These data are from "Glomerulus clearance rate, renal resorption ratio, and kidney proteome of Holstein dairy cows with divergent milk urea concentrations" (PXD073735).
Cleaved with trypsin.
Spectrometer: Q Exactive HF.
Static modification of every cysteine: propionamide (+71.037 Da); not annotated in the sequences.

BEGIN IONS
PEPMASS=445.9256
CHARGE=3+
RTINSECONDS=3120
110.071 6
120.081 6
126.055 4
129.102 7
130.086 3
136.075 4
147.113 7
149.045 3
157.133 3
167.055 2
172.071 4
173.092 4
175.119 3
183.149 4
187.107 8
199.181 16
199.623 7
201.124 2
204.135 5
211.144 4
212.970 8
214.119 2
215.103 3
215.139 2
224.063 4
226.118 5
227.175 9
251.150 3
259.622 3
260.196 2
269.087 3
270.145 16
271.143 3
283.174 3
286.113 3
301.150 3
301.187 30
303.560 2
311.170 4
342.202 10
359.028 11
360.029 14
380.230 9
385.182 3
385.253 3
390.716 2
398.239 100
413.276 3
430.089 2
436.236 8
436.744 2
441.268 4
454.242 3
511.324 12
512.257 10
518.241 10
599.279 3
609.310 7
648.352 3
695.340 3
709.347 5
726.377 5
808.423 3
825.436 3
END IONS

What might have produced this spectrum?
#1 ILDVNGNVLPPGK, 0.99

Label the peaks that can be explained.
129.102,y1-H2O
130.086,y1-NH3
147.113,y1
172.071,NG internal
183.149,LP-CO internal
187.107,y2-NH3
199.181,a2
199.623,y4++
204.135,y2
211.144,LP internal
214.119,VN internal
215.103,DV internal
227.175,b2
283.174,y3-H2O
286.113,NGN internal
301.187,y3
342.202,b3
380.230,y4-H2O
385.182,VNGN internal
398.239,y4
413.276,a4
441.268,b4
511.324,y5
709.347,b7-NH3
726.377,b7
808.423,b8-NH3

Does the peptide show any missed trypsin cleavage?
None present.

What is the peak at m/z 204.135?
m/z 204.135 is labelled y2, which refers to the last 2 residues (GK), charge 1+.

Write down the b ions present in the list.
b2, b3, b4 and b7.